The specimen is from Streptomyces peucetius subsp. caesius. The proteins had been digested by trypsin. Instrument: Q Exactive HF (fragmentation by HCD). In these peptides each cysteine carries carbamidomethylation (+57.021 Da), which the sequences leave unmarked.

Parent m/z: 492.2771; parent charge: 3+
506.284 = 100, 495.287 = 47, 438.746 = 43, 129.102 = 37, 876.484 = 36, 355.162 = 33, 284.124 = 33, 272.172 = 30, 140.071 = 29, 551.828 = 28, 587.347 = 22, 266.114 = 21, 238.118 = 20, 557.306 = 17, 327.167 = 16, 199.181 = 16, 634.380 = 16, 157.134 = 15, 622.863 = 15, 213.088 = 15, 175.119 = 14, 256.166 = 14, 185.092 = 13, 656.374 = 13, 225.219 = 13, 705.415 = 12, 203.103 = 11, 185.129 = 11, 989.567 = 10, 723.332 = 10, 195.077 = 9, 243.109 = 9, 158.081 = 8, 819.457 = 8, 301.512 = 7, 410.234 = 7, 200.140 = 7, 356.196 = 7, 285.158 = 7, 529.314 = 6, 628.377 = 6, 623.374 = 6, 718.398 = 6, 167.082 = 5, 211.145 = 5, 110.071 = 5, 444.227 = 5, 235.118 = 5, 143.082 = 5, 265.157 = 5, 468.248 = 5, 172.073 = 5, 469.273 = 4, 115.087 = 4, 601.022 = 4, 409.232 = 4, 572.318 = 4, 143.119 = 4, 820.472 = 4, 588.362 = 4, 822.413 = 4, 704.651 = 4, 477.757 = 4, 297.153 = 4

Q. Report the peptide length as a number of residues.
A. Residue count: 14.

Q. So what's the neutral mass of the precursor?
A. 1473.809 Da, i.e. (m/z − 1.00728) × 3.

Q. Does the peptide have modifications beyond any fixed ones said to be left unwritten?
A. No, nothing to report.

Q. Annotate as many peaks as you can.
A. 175.119 is y(1) +R | 272.172 is y(2) +P | 409.232 is y(3) +H | 506.284 is y(4) +P | 634.380 is y(5) +K | 705.415 is y(6) +A | 819.457 is y(7) +N | 410.234 is y(7)++ | 876.484 is y(8) +G | 438.746 is y(8)++ | 989.567 is y(9) +L | 495.287 is y(9)++ | 551.828 is y(10)++ +L | 587.347 is y(11)++ +A | 622.863 is y(12)++ +A | 213.088 is b(2)-H2O | 284.124 is b(3)-H2O | 355.162 is b(4)-H2O | 468.248 is b(5)-H2O | 203.103 is a(2) | 115.087 is internal AA-CO | 143.082 is internal AA | 157.134 is internal AL-CO | 172.073 is internal GN | 185.129 is internal AL | 200.140 is internal AK | 235.118 is internal PH | 243.109 is internal GNA | 256.166 is internal AAL | 285.158 is internal LGN | 356.196 is internal LGNA | 110.071 is imm. H

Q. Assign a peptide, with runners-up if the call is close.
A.
  ETAALLGNAKPHPR	almost certain

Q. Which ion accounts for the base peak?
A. The m/z 506.284 peak is y(4), meaning the last 4 residues (PHPR), charge 1+.

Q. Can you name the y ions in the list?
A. y1, y2, y3, y4, y5, y6, y7, y8, y9, y10, y11 and y12.

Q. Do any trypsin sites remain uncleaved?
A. No missed sites.

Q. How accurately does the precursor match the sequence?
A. The computed m/z is 492.2757; the error is therefore +2.9 ppm.